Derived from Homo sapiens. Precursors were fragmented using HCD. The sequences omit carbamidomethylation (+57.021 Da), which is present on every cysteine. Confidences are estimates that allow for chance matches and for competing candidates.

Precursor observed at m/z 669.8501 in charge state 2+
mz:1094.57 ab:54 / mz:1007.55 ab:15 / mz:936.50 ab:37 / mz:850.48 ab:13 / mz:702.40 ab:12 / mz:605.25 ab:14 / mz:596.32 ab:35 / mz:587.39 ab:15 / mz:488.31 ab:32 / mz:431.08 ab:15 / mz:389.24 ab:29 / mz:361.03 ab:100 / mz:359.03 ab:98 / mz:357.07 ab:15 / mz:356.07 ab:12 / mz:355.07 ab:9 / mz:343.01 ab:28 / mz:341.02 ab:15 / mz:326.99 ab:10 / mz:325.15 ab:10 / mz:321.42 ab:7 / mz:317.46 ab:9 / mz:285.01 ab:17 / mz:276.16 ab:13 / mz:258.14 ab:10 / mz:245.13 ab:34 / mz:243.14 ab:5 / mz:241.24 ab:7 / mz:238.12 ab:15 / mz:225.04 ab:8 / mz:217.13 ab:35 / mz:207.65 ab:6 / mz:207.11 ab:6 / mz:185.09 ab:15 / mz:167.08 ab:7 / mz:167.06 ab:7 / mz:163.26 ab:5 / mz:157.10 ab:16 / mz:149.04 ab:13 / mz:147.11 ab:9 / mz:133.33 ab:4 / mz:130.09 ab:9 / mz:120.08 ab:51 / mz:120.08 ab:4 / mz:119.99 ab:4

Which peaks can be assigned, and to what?
ion	m/z
imm F	120.08
y1-NH3	130.09
y1	147.11
internal PS-CO	157.10
internal PS-H2O	167.08
internal PS	185.09
a2	217.13
b2	245.13
y2-H2O	258.14
y2	276.16
y3	389.24
y4	488.31
y11++	596.32
internal PSASFD	605.25
y6	702.40
y8	936.50
y9	1007.55
y10	1094.57

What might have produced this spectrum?
FPSASFDVVLEK (0.99)